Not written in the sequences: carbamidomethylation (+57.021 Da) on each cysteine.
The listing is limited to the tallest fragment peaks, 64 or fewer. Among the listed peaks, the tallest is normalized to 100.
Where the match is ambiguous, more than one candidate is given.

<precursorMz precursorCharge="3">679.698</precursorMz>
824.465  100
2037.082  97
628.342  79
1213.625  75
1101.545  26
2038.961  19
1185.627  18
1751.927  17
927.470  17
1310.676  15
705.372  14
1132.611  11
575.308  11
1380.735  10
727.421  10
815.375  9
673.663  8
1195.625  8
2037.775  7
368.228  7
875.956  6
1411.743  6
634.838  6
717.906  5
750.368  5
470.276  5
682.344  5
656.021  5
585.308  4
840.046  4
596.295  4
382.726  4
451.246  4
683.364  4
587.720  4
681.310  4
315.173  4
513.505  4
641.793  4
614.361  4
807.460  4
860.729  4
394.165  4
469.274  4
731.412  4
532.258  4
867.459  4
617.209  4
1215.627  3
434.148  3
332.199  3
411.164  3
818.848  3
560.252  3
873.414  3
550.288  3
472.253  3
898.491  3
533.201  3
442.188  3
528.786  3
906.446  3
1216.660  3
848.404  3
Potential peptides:
#1 ASKPM[+15.9949]KPAASDLPVPAEGVR (probable, 90%)
Modified residues: oxidation on M5 | Elemental formula: C88H149N25O28S | Backbone bonds with an ion: 7 of 19 | Species: Mus musculus | Measured neutral mass: 2036.072 Da | Order not fixed by the main ion series: S2-K3, P4-A9, S10-D11, P15-R20
Ion assignments: [(628.34, "y6"), (727.42, "y7"), (824.47, "y8"), (469.27, "y9^2"), (875.96, "y17^2"), (656.02, "y19^3"), (898.49, "b9"), (1213.63, "b12"), (1310.68, "b13"), (705.37, "b14^2"), (867.46, "y17-NH3^2"), (1195.63, "b12-H2O"), (1185.63, "a12"), (2037.08, "prec"), (368.23, "internal KPAA")]

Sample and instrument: Organism of origin: Mus musculus. Sample details: material: sperm from caudal epididymis; time: 8 weeks old; multiplexed genotypes: Tmem232 knockout and wild type. The proteins underwent trypsin digestion. Source instrument: timsTOF Pro. These are deconvoluted peaks, so an ion of higher charge, the precursor included, can appear at its 1+ m/z.